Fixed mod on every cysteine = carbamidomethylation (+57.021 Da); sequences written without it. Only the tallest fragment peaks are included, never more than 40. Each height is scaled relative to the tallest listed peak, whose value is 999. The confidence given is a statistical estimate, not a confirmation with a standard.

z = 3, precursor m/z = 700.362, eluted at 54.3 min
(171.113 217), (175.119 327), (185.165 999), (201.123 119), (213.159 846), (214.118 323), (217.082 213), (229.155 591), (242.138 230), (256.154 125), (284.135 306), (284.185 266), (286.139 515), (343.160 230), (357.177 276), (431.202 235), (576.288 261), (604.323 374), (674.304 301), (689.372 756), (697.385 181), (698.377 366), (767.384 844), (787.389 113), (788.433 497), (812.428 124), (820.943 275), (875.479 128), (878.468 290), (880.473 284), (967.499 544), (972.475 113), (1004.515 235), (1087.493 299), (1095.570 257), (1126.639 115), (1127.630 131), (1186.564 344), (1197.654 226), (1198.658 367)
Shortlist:
#1 RNFTGLVSEQSLYNLMAR (prob. 0.99)
Mods: none | Molecular formula: C91H147N27O28S | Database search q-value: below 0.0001 | Organism: Myxococcus xanthus | Observed mass: 2098.064 Da
Explained peaks:
- y(1), 175.119
- b(5), 576.288
- y(5), 604.323
- b(6), 689.372
- y(6), 767.384
- b(7), 788.433
- b(8), 875.479
- y(7), 880.473
- y(8), 967.499
- b(9), 1004.515
- y(9), 1095.570

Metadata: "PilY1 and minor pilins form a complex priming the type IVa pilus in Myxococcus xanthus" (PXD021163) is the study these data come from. The sample was sourced from Myxococcus xanthus DK 1622. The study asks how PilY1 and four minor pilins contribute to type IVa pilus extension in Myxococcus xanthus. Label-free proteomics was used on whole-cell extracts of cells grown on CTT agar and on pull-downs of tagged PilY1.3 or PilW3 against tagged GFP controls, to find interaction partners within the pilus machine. Digest: trypsin. The experiment used Q Exactive as its mass spectrometer.